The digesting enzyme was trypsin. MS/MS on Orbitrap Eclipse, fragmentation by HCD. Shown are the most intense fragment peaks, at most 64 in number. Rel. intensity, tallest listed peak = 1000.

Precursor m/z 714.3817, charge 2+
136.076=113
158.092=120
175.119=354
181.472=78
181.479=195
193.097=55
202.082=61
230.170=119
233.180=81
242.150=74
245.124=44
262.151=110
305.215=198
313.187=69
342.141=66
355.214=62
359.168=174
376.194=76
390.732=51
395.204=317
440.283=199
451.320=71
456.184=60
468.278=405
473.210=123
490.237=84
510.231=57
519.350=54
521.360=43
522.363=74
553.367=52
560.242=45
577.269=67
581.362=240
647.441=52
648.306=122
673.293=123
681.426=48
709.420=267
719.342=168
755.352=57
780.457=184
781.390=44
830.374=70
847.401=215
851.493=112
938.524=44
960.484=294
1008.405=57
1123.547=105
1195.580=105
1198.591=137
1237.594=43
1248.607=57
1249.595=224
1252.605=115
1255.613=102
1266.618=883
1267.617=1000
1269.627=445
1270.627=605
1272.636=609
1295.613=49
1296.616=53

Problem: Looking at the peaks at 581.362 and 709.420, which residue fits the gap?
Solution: The interval measures 128.058 and matches glutamine (Q), residue mass 128.059.

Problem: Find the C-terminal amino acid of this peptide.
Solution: The residue is arginine (R).

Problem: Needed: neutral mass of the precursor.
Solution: Taking the proton mass 1.00728 off the m/z and then multiplying by 2 gives 1426.749 Da.

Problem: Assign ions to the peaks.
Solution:
m/z 175.119: y1
m/z 262.151: y2
m/z 376.194: y3
m/z 490.237: y4
m/z 577.269: y5
m/z 648.306: y6
m/z 719.342: y7
m/z 847.401: y8
m/z 960.484: y9
m/z 468.278: b1
m/z 581.362: b2
m/z 709.420: b3
m/z 780.457: b4
m/z 851.493: b5
m/z 938.524: b6
m/z 158.092: y1-NH3
m/z 245.124: y2-NH3
m/z 359.168: y3-NH3
m/z 473.210: y4-NH3
m/z 560.242: y5-NH3
m/z 830.374: y8-NH3
m/z 440.283: a1
m/z 553.367: a2
m/z 681.426: a3
m/z 313.187: internal LQA
m/z 136.076: imm Y
m/z 305.215: cleaved tag

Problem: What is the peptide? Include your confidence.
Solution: (tmtpro)-YLQAASNNSR, probability 99%

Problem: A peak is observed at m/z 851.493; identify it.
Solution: m/z 851.493 is due to b5, that is, the first 5 residues (YLQAA), charge 1+.

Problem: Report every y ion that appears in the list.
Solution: y1, y2, y3, y4, y5, y6, y7, y8 and y9.

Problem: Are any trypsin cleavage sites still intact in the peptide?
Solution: It has none.

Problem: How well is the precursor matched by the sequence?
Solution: Error -0.1 ppm vs. calculated m/z 714.3817.